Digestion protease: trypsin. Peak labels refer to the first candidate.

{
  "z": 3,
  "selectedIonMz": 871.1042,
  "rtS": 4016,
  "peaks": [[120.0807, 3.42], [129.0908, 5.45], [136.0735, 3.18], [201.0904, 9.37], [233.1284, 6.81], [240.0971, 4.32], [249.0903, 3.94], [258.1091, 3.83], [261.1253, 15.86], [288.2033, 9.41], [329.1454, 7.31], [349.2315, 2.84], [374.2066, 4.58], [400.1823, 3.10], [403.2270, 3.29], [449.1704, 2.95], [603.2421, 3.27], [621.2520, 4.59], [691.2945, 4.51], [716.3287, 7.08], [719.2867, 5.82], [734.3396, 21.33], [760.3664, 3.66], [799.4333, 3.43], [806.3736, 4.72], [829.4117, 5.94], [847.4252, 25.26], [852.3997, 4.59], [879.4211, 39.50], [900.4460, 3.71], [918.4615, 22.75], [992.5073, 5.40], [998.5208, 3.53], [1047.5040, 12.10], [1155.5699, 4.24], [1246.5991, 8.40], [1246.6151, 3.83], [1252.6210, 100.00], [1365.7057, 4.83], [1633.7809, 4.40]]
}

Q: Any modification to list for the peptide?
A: Reportable modification: yes; oxidation on M2.

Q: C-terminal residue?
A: R, that is, arginine.

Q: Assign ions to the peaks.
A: {"imm(Y)": 136.0735, "internal PY-CO": 233.1284, "internal EQ-H2O": 240.0971, "b2": 249.0903, "internal EQ": 258.1091, "internal PY": 261.1253, "y2": 288.2033, "internal AEQ": 329.1454, "internal IPY": 374.2066, "internal AEQA": 400.1823, "y3": 403.2270, "b4": 449.1704, "b6-H2O": 603.2421, "b6": 621.2520, "b7-H2O": 716.3287, "b7": 734.3396, "b8-H2O": 829.4117, "b8": 847.4252, "y7": 879.4211, "b9-H2O": 900.4460, "b9": 918.4615, "y8": 992.5073, "b10": 1047.5040, "y9": 1155.5699, "b12": 1246.5991, "y22-H2O++": 1246.6151, "y10": 1252.6210, "y11": 1365.7057}

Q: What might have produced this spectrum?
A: TM[Oxidation]AETALIAEQAIPYIPTYDDLR 99%

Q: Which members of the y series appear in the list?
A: y2, y3, y7, y8, y9, y10 and y11.

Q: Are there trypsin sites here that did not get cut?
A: No missed cleavages.